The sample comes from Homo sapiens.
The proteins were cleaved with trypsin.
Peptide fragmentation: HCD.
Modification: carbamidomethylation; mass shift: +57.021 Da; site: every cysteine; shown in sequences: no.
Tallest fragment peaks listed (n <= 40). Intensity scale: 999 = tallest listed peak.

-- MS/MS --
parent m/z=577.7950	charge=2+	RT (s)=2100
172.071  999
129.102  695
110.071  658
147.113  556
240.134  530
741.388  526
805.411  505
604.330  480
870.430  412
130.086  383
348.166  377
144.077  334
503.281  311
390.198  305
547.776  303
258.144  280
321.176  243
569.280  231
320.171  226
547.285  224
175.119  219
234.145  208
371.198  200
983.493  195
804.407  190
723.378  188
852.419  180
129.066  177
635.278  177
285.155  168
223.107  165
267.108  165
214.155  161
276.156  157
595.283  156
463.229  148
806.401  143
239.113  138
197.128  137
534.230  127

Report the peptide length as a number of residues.
Residue count: 9.

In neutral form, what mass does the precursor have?
With 1.00728 as the proton mass, (m/z − 1.00728) × 2 = 1153.575 Da.

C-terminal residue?
The residue is lysine (K).

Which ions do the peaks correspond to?
110.071 (immonium H) | 129.102 (y1-H2O) | 130.086 (y1-NH3) | 144.077 (a1) | 147.113 (y1) | 172.071 (b1) | 239.113 (int(HT)) | 258.144 (y2-H2O) | 267.108 (int(EH)) | 276.156 (y2) | 285.155 (b2) | 371.198 (y6++) | 390.198 (y3) | 503.281 (y4) | 534.230 (b4-NH3) | 569.280 (prec-NH3++) | 604.330 (y5) | 635.278 (b5-NH3) | 723.378 (y6-H2O) | 741.388 (y6) | 852.419 (y7-H2O) | 870.430 (y7)

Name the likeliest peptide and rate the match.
{"[+43.0058]-QIEHTLNEK": "99%"}

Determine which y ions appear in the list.
y1, y2, y3, y4, y5, y6 and y7.